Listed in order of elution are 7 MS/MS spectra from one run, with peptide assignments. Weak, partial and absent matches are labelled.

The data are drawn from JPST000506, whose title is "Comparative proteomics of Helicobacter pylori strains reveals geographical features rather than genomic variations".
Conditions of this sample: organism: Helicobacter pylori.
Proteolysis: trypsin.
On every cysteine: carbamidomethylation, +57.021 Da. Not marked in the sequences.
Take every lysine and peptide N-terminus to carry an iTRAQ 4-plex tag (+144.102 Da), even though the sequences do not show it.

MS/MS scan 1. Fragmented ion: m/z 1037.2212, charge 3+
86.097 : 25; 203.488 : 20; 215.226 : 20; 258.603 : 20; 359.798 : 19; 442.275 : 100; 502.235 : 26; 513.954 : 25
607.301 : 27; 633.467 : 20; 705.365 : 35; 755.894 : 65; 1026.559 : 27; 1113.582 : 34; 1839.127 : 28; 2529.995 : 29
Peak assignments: y4 = 442.275 | y9 = 1026.559 | y10 = 1113.582 | b4 = 502.235 | b10^2 = 607.301 | b12-H2O^2 = 705.365 | immonium L/I = 86.097
Candidate sequences:
- AGNDANRQELLTTLQNLSNDELLPVAR [0.60]
- other [0.40]

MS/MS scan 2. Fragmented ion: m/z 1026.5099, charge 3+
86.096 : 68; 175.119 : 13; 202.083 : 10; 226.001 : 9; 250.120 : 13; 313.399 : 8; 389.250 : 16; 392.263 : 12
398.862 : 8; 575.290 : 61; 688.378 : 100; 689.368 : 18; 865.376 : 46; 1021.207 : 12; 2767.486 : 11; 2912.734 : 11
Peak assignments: y1 = 175.119 | y3 = 389.250 | y7 = 865.376 | b4 = 575.290 | b5 = 688.378 | int SN = 202.083 | immonium L/I = 86.096
Candidate sequences:
- TQSNLPTSLEGLSNLADVDLSCNDLTR [0.60]
- other [0.40]

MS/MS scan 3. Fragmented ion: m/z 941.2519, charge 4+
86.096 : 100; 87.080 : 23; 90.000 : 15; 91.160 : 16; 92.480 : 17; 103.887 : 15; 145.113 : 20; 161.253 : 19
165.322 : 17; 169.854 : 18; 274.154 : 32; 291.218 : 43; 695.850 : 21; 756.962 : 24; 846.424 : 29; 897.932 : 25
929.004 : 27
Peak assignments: y1 = 291.218 | y15^2 = 929.004 | b1 = 274.154 | b10^2 = 695.850 | b13^2 = 846.424 | immonium L/I = 86.096
Candidate sequences:
- ELEETIRPYDMGITLLDVNFQAARPPEEVK [0.60]
- other [0.40]

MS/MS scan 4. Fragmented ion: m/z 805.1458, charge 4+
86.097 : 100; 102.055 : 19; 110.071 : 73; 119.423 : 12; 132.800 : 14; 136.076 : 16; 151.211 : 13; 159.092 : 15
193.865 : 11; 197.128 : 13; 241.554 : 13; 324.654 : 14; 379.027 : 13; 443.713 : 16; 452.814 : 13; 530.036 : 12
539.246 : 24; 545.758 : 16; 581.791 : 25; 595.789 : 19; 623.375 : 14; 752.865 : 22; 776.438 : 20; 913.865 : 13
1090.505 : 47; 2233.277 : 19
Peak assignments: y9 = 1090.505 | y9^2 = 545.758 | b8^2 = 539.246 | b9^2 = 595.789 | b12^2 = 752.865 | immonium L/I = 86.097 | immonium E = 102.055 | immonium H = 110.071 | immonium Y = 136.076
Candidate sequences:
- ANDHQGFYLLNSIIEHMPPESVDQYR [0.60]
- other [0.40]

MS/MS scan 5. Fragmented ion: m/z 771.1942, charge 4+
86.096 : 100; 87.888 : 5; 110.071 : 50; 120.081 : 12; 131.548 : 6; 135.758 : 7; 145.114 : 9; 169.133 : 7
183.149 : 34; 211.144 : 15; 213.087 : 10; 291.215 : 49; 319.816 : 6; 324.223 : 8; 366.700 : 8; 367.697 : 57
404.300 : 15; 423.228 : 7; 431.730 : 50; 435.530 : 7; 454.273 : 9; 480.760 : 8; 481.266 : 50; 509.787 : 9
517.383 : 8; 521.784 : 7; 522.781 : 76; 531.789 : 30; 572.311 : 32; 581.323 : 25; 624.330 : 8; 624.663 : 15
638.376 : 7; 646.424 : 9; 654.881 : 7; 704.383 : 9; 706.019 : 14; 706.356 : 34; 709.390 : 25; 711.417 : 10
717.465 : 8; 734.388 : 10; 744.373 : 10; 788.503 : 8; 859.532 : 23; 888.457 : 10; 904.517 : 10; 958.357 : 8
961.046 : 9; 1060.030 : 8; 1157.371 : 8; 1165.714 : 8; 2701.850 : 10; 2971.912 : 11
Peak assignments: y1 = 291.215 | y2 = 404.300 | y3 = 517.383 | y4 = 646.424 | y5 = 717.465 | y6 = 788.503 | y7 = 859.532 | y17^2 = 904.517 | b4 = 734.388 | b4^2 = 367.697 | b5^2 = 431.730 | b6^2 = 481.266 | b7^2 = 531.789 | b8^2 = 581.323 | b7-H2O^2 = 522.781 | b8-H2O^2 = 572.311 | immonium L/I = 86.096 | immonium H = 110.071
Candidate sequences:
- SKDDQVTVIGAGVTLHEALAAAELLK [0.99]

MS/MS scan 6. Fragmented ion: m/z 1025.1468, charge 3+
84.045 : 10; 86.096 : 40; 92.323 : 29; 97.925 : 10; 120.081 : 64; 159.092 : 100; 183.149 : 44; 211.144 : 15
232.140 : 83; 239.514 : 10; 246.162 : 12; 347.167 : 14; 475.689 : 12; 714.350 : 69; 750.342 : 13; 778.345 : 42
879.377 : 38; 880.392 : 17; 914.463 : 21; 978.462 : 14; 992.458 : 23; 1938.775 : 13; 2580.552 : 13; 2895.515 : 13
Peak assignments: y2 = 232.140 | y3 = 347.167 | y8 = 778.345 | y10 = 978.462 | b1 = 246.162 | b5 = 750.342 | b6 = 879.377 | b7 = 992.458 | y8-CH4SO = 714.350 | y10-CH4SO = 914.463 | int PI-CO = 183.149 | int PI = 211.144 | immonium E-H2O = 84.045 | immonium L/I = 86.096 | immonium F = 120.081 | immonium W = 159.092
Candidate sequences:
- TPEYDELFSGDPIWATESIGGM(+15.99)GLDGR [0.90]

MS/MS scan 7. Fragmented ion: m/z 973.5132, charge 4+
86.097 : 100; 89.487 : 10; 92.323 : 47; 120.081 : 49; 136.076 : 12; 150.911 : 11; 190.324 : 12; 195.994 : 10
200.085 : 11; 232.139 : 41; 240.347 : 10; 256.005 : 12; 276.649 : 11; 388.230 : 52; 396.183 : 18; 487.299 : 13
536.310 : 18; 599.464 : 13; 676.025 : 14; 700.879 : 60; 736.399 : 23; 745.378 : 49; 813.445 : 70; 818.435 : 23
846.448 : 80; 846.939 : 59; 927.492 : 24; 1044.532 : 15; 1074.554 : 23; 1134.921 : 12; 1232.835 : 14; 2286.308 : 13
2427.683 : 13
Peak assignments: y2 = 232.139 | y4 = 388.230 | y5 = 487.299 | y8 = 813.445 | y9 = 927.492 | y10 = 1074.554 | b7^2 = 536.310 | b10^2 = 700.879 | b11^2 = 736.399 | b13^2 = 846.448 | int PPSN = 396.183 | immonium L/I = 86.097 | immonium F = 120.081 | immonium Y = 136.076
Candidate sequences:
- LNSKPQDLTDAYGPPSNFLEIDIFNPQTVGVGR [0.90]